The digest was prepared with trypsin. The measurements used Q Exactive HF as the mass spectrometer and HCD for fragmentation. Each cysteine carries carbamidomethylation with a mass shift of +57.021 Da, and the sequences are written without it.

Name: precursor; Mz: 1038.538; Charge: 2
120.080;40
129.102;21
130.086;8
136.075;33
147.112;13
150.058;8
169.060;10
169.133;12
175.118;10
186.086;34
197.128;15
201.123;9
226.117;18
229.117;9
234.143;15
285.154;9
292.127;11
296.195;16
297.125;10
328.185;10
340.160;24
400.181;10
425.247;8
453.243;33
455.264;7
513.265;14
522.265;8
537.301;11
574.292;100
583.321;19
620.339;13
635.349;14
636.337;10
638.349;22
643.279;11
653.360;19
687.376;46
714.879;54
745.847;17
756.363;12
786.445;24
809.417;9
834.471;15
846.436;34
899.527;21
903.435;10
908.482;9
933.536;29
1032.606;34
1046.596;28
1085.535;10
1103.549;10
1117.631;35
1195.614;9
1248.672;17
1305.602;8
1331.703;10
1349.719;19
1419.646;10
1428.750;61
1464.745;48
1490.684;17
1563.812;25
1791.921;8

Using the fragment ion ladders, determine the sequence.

Precursor neutral mass is 2075.061 Da (m/z 1038.538, charge state 2+).

The y-ion series, read from the C-terminus, with a start of 19.018 (water plus a proton):
y1 175.118: +156.100 = R
y ion 574.292: +399.174 = a gap that this step does not resolve
y ion 687.376: +113.084 = L/I
y ion 786.445: +99.069 = V
y ion 899.527: +113.082 = L/I
y ion 1046.596: +147.069 = F
y ion 1117.631: +71.035 = A
y ion 1248.672: +131.041 = M
y ion 1349.719: +101.047 = T
y ion 1464.745: +115.026 = D
y ion 1563.812: +99.067 = V
y ion 1791.921: +228.109 = tentatively D + L/I, or E + V, or M + P, order unknown
The gap from the last y ion to the whole peptide (MH+) is 284.15, which corresponds to tentatively Q + R, order unknown

b series, read from the N-terminus, starting from a proton (1.007):
b2 186.086: +185.079 = tentatively A + N, or G + Q, order unknown
b3 285.154: +99.068 = V
b4 400.181: +115.027 = D
b5 513.265: +113.084 = L/I

Reading, N- to C-terminus: <185.079>VDLVDTMAFLVL<399.174>R (unresolved stretches are given as masses). L = Leu or Ile.

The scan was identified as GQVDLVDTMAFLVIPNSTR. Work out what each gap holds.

GQ weighs 185.080, for the gap of 185.079.
PNST weighs 399.175, for the gap of 399.174.
The whole peptide comes to 2075.072 Da, against 2075.061 measured.

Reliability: 0.99
Identified fragments: 120.080 imm. F; 169.060 b2-NH3; 175.118 y1; 186.086 b2; 201.123 int. DL-CO; 229.117 int. DL; 285.154 b3; 328.185 int. VDL; 400.181 b4; 513.265 b5; 574.292 y5; 687.376 y6; 786.445 y7; 899.527 y8; 1046.596 y9; 1117.631 y10; 1248.672 y11; 1331.703 y12-H2O; 1349.719 y12; 1464.745 y13; 1563.812 y14; 1791.921 y16